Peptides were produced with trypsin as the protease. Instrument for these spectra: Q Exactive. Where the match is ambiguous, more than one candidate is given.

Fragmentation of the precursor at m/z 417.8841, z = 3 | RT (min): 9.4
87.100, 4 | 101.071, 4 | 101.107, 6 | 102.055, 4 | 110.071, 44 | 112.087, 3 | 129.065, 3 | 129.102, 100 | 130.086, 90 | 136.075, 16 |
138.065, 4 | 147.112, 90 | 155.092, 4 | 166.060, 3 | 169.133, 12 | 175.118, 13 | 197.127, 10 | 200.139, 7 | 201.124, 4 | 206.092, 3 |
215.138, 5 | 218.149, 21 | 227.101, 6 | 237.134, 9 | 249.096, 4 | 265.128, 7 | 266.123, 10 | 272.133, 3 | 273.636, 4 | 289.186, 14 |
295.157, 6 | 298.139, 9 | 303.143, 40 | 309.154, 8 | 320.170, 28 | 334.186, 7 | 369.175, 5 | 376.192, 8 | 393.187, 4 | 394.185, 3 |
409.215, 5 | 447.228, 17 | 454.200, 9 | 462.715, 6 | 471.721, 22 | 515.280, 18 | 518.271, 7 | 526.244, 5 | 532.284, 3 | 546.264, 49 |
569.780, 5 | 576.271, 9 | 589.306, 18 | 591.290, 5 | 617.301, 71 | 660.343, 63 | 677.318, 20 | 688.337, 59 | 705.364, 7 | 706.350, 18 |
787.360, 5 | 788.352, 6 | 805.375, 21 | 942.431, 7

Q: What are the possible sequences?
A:
1. IPVHQTEASNR (0.99)

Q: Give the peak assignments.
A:
110.07	imm. H
471.72	y8++
805.38	y7
677.32	y6
447.23	y4
175.12	y1
576.27	y5
376.19	y3
942.43	y8
462.72	y8-H2O++
788.35	y7-NH3
787.36	y7-H2O
569.78	y10++
101.07	imm. Q
102.06	imm. E
272.13	y2-NH3
112.09	imm. R-NH3
394.19	y7-H2O++

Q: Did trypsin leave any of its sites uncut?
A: No site was missed.

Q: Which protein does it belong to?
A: RNA polymerase sigma factor (rpoD, A0A0K2G796), residues 273 to 283.

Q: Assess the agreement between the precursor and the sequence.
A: Since the calculated m/z is 417.8862, the error works out to -5.0 ppm.

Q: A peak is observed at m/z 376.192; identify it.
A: m/z 376.192 = y3; the last 3 residues (SNR), charge 1+.